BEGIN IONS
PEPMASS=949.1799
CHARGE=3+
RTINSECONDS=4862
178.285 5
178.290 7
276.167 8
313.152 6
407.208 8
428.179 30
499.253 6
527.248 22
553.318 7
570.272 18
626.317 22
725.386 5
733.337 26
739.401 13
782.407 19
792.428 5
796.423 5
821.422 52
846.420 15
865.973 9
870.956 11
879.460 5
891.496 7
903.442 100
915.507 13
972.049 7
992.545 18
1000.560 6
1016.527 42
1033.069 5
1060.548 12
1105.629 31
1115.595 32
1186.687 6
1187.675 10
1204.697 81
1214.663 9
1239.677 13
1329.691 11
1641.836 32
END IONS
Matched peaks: 276.167 is y2, 407.208 is y3, 570.272 is y4, 733.337 is y5, 846.420 is y6, 903.442 is y7, 1016.527 is y8, 1115.595 is y9, 1214.663 is y10, 1329.691 is y11, 1641.836 is y14, 821.422 is y14^2, 870.956 is y15^2, 782.407 is b8, 879.460 is b9, 992.545 is b10, 1105.629 is b11, 1204.697 is b12, 1186.687 is b12-H2O, 1187.675 is b12-NH3, 313.152 is internal PSQ, 428.179 is internal PSQD, 527.248 is internal PSQDV, 626.317 is internal PSQDVV
Interpretation: ILSPANGEPIIVPSQDVVLGLYYMTR (99%)
Modified residues: none
Molecular formula: C130H209N31O38S
Theoretical neutral mass: 2844.5096 Da
Cleavages seen: 15 of 25
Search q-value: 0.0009
From protein: DNA-directed RNA polymerase subunit beta' (rpoC, P0A8T8)
Species: Escherichia coli
Measured neutral mass: 2844.518 Da
Specificity: one end was not made by the enzyme
Stretches of unproven order: I1-E8, P13-Q15, T25-R26

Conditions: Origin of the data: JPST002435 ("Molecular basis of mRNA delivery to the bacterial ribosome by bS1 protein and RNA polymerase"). Origin (species): Escherichia coli. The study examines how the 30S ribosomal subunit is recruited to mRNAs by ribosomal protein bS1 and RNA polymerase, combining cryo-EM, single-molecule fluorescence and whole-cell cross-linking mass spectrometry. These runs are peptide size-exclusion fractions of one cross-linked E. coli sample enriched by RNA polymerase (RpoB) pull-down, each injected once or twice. Sample details: fraction: peptide SEC fraction 6. Digested with trypsin. Instrument: Orbitrap Fusion Lumos (fragmentation by HCD).